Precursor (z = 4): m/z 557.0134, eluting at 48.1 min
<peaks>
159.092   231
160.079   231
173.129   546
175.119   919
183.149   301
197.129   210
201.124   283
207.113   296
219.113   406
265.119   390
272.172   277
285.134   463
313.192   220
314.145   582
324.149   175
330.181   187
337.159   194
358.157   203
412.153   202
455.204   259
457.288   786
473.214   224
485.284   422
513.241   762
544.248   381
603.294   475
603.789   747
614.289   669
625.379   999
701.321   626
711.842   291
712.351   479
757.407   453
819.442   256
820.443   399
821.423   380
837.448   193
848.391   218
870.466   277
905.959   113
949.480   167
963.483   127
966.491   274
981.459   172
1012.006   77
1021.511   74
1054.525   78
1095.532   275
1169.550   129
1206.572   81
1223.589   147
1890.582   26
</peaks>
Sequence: HFSTAEETVQEEEKEIYR - 99%
PTMs: none
Elemental formula: C96H145N25O36
Bond coverage: 9 of 17
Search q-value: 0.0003
Stretches of unproven order: H1-F2, S3-T4, T8-V9, E13-Y17
Marked peaks: {"175.12": "y1", "603.79": "y9-NH3²⁺", "712.35": "y11²⁺", "603.29": "y9-H2O²⁺", "285.13": "b2", "544.25": "b5", "1095.53": "y8", "966.49": "y7", "455.20": "b4-H2O", "819.44": "y6-H2O", "473.21": "b4", "837.45": "y6", "1223.59": "y9", "1206.57": "y9-NH3"}

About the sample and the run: Sampled organism(s): Mus musculus. Sample details: material: nuclear extract; extract: GFP-trap immunoprecipitate. Digest: trypsin. Data were collected with HCD fragmentation on Q Exactive HF-X.